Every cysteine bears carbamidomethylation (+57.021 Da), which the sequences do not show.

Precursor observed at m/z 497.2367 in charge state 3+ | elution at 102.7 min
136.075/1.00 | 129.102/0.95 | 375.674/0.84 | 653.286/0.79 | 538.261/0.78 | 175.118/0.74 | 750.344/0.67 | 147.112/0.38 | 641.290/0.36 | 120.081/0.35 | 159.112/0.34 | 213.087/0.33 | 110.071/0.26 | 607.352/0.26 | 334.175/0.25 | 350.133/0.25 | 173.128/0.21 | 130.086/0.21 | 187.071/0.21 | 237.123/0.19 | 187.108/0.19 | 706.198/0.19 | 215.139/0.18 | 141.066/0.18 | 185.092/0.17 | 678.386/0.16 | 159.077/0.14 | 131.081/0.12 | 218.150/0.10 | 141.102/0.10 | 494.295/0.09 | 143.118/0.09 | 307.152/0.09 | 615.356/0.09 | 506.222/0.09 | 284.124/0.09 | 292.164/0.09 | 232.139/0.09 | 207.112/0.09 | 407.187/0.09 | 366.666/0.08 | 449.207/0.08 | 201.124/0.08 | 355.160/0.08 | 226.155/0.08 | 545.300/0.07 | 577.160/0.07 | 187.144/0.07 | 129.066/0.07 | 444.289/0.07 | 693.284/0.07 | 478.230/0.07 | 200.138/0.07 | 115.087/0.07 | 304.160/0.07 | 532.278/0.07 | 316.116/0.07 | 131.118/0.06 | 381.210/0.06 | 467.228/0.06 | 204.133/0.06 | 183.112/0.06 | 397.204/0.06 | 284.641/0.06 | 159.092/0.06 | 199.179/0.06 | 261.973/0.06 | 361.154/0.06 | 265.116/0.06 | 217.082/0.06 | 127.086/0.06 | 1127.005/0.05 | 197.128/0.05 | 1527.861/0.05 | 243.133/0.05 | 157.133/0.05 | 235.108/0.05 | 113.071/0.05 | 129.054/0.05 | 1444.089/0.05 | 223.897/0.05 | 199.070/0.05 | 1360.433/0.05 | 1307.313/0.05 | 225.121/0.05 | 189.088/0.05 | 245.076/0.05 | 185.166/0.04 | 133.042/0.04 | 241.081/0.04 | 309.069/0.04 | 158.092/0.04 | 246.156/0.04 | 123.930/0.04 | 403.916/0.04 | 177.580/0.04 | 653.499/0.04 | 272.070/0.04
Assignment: YKDAYVPDAYER (99%)
Calculated monoisotopic mass: 1488.6885 Da | Matched intensity: 42% | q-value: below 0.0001 | From protein: Glucose-6-phosphate 1-dehydrogenase (TRIADDRAFT_24087, B3RUQ3) | Location: 390-401 | Observed mass: 1488.688 Da
Assignments:
y1: 175.118
y2: 304.160
y3: 467.228
y4: 538.261
y5: 653.286
y6: 750.344
y6++: 375.674
b2: 292.164
b3: 407.187
b4: 478.230
b5: 641.290
y1-NH3: 158.092
y3-H2O: 449.207
y6-H2O++: 366.666
int PDA: 284.124
int AYV: 334.175
int DAY: 350.133
immonium Y: 136.075

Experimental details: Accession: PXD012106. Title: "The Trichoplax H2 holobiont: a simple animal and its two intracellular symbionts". Species of origin: Trichoplax sp. H2. Sample conditions: material: whole animals. Peptides were produced with trypsin as the protease. Note that the data were acquired on Q Exactive with HCD fragmentation.